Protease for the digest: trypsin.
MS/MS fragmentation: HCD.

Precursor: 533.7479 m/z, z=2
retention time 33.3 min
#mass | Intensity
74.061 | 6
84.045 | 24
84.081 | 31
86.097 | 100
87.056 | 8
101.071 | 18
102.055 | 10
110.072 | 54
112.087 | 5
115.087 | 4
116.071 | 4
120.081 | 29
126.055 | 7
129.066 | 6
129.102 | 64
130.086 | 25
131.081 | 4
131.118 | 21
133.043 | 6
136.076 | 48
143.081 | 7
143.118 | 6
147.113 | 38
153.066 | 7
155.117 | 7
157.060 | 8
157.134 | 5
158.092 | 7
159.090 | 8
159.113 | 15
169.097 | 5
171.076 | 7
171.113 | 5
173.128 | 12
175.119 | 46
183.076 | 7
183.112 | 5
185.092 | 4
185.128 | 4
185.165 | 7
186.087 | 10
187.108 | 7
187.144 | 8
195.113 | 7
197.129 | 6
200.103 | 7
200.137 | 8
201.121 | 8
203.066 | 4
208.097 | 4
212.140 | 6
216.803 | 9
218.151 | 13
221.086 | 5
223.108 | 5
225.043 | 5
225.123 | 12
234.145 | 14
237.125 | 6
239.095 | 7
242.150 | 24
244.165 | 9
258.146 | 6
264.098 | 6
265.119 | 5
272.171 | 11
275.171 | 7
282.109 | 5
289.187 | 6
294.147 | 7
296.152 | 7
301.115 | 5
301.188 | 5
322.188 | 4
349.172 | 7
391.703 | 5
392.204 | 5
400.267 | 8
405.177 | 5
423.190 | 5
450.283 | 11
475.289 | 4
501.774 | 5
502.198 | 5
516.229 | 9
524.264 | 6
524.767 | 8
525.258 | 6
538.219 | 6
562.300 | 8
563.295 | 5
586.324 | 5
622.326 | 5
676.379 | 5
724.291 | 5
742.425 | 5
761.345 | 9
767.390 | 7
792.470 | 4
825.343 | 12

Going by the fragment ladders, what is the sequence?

Precursor at m/z 533.7479 and 2+, hence neutral mass 1065.481 Da.

The y-ion series, read from the C-terminus, with a start of 19.018 (water plus a proton):
y1 147.113: +128.095 = K
y2 294.147: +147.034 = M(+15.99)
y3 423.190: +129.043 = E
y4 538.219: +115.029 = D
y5 724.291: +186.072 = W
y6 825.343: +101.052 = T
From the last y ion to the intact peptide (MH+): 241.15 = a mass that would fit L/I + Q

Putting the steps together: (241.15 Da)TWDEM[Oxidation]K. This is not a full sequence.

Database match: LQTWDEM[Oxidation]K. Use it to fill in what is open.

The gap of 241.15 is LQ, calculated 241.143.
Its calculated mass is 1065.480 Da, and the precursor gives 1065.481.

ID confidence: firm, 99%
Peak annotations: 86.097 is imm L/I | 129.102 is y1-H2O | 147.113 is y1 | 84.081 is imm K-NH3 | 130.086 is y1-NH3 | 84.045 is imm E-H2O | 242.150 is b2 | 101.071 is imm Q | 225.123 is b2-NH3 | 825.343 is y6 | 102.055 is imm E | 761.345 is y6-CH4SO | 159.090 is imm W | 294.147 is y2 | 74.061 is imm T | 538.219 is y4 | 423.190 is y3 | 405.177 is y3-H2O | 724.291 is y5